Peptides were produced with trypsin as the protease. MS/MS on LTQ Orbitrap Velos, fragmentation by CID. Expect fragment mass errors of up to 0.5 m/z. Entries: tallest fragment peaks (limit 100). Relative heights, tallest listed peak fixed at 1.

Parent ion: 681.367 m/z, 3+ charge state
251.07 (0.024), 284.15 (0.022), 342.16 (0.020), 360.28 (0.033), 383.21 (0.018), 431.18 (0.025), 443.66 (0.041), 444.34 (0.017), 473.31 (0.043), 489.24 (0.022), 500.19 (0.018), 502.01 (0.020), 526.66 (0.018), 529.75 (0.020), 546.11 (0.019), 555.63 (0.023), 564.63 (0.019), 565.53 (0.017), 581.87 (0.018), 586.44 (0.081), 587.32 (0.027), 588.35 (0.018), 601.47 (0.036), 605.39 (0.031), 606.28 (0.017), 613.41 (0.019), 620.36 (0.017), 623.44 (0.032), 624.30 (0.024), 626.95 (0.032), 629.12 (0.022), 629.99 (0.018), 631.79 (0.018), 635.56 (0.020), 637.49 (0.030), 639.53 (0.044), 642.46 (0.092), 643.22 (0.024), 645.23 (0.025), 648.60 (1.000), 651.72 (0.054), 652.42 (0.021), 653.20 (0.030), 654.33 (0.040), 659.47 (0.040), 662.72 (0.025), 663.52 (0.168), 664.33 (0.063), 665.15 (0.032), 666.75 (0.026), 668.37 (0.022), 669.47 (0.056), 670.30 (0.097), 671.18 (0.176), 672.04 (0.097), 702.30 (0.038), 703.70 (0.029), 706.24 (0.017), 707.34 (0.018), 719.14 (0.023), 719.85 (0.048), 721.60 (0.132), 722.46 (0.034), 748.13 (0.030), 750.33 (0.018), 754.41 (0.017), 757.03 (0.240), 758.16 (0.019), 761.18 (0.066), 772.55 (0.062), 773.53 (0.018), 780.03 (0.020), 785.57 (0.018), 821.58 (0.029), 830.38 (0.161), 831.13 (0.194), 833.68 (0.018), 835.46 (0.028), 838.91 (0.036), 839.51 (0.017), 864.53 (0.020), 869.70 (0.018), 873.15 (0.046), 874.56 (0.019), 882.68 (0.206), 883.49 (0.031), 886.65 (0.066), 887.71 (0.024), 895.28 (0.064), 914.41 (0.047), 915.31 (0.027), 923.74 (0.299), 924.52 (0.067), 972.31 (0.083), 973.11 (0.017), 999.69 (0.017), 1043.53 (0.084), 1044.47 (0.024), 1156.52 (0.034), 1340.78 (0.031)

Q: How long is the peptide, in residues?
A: 19 residues long.

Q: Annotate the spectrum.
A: 360.28 -> y3, 473.31 -> y4, 586.44 -> y5, 772.55 -> y7, 999.69 -> y9, 1340.78 -> y12, 671.18 -> y12++, 721.60 -> y13++, 757.03 -> y14++, 830.38 -> y15++, 923.74 -> y17++, 972.31 -> y18++, 648.60 -> y18+++, 601.47 -> b6, 702.30 -> b7, 914.41 -> b9, 1043.53 -> b10, 1156.52 -> b11, 642.46 -> y18-H2O+++, 587.32 -> y5 iso1, 773.53 -> y7 iso1, 915.31 -> b9 iso1, 1044.47 -> b10 iso1

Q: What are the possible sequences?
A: VPGEFATPDEINSVILGKR
Est. probability: 99%

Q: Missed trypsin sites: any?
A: Total missed: 1 (after K18).